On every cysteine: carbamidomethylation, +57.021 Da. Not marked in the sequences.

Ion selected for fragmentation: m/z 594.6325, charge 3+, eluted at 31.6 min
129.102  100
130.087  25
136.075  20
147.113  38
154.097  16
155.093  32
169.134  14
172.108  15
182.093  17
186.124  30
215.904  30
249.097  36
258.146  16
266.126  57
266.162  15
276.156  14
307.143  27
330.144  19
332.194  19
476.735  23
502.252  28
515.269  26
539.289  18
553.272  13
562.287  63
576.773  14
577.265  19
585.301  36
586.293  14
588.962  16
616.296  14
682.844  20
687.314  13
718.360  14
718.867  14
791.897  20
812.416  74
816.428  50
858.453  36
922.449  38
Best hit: QAFATADHKPVNPEEK (almost certain, 99%)
PTMs: none
Elemental formula: C78H120N22O26
Theoretical neutral mass: 1780.8744 Da
Mass error: +0.7 ppm
Intensity explained: 45%
Bonds covered: 9 of 15
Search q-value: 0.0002
Order not shown by the fragments: Q1-A2, T5-D7, H8-K9, P10-V11, P13-E14
Ions assigned: y1+ = 147.113, y2+ = 276.156, y4+ = 502.252, y5+ = 616.296, y7+ = 812.416, y9++ = 539.289, y12++ = 682.844, y13++ = 718.360, y14++ = 791.897, y1-H2O+ = 129.102, y1-NH3+ = 130.087, y2-H2O+ = 258.146, b2-H2O+ = 182.093, b3-NH3+ = 330.144, b7-H2O+ = 687.314, b9-H2O++ = 476.735, a2+ = 172.108, precursor-NH3+++ = 588.962, y13++ isotope = 718.867

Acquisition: The digesting enzyme was trypsin. Acquisition: HCD on Q Exactive HF-X.